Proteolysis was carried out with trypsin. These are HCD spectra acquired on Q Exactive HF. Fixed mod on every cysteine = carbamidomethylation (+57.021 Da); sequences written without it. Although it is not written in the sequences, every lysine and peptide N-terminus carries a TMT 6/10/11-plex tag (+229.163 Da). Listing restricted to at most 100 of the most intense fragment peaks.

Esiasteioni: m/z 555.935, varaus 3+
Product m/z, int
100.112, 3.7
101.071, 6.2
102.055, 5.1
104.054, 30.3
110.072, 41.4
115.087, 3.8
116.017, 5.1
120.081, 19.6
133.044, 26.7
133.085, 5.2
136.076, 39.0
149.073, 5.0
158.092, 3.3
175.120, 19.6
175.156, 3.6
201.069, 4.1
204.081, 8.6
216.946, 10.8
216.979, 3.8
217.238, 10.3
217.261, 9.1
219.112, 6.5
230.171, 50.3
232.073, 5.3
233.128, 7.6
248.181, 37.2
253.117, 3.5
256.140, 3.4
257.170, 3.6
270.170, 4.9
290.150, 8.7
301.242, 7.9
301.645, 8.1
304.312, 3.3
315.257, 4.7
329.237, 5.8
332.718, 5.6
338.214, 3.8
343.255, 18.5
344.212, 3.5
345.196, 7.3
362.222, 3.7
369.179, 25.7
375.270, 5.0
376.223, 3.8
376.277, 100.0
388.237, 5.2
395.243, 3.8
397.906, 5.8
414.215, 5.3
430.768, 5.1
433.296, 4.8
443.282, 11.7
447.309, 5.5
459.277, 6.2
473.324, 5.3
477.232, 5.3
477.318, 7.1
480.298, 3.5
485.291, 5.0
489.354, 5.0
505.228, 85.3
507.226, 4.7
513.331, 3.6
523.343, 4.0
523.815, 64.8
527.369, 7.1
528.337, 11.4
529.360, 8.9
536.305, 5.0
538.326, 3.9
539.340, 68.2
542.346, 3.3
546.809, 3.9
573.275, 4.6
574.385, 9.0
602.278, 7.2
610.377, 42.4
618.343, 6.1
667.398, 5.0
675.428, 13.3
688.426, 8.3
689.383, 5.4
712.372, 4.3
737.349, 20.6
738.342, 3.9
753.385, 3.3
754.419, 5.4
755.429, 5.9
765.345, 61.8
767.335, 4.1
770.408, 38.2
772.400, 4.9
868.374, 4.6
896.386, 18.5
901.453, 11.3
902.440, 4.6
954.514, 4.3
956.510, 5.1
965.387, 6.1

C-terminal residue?
Lysine (K).

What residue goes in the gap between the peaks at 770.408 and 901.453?
The gap amounts to 131.045; the matching residue is methionine (M) at residue mass 131.040.

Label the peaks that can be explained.
- immonium M, 104.054
- immonium C(cam), 133.044
- immonium Y, 136.076
- internal CA-CO, 204.081
- whole tag, 230.171
- internal CA, 232.073
- y2²⁺, 270.170
- b1, 345.196
- y1, 376.277
- a2, 477.232
- b2, 505.228
- y2, 539.340
- b3, 602.278
- y3, 610.377
- a4, 737.349
- y4-NH3, 753.385
- b4, 765.345
- y4, 770.408
- b5, 896.386
- y5, 901.453

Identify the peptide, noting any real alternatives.
DCPYMCAYK
Match confidence: 0.99

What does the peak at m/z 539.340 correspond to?
It is y2 at m/z 539.340: the last 2 residues (YK), charge 1+.

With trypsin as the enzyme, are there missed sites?
None present.

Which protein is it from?
Phosphatidylinositol transfer protein alpha isoform (Pitpna, P16446), residues 187 to 195.